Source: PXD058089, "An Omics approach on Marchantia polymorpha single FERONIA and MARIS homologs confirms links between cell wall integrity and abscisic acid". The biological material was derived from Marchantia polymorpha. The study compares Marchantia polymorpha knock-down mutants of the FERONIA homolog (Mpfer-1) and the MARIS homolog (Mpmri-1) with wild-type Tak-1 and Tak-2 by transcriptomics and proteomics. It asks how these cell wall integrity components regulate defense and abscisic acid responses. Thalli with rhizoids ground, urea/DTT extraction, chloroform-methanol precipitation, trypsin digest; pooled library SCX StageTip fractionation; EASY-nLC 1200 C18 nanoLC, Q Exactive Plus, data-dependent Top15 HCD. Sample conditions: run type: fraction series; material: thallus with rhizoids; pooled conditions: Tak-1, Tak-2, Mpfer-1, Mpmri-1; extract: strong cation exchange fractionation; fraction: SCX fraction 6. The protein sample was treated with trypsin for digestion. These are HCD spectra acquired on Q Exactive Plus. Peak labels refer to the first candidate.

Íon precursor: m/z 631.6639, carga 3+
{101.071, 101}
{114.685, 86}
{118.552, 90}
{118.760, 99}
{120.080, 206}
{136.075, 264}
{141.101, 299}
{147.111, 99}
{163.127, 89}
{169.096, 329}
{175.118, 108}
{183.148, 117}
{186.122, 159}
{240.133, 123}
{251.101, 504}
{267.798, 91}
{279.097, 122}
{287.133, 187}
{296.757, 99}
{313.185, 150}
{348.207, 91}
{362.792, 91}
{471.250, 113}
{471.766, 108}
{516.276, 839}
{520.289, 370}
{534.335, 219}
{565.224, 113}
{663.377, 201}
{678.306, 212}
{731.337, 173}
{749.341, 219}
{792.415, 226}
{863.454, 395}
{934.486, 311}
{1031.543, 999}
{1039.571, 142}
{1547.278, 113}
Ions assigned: y(1) (175.118) | y(4) (534.335) | y(5) (663.377) | y(6) (792.415) | y(7) (863.454) | y(8) (934.486) | y(9) (1031.543) | y(9)++ (516.276) | b(2) (279.097) | b(5) (565.224) | b(6) (678.306) | b(7) (749.341) | b(7)-H2O (731.337) | a(2) (251.101) | int(PA-CO) (141.101) | int(PA) (169.096) | int(PAA) (240.133) | int(SAQ) (287.133) | int(AQL) (313.185) | imm(Q) (101.071) | imm(F) (120.080) | imm(Y) (136.075)
Match: DYSAQLAIPAAEEFVLR
Certainty: high, 99%
Calculated monoisotopic mass: 1891.9680 Da
Precursor mass error: +1.0 ppm
Residues the ladder does not order: D1-Y2, S3-Q5, F14-L16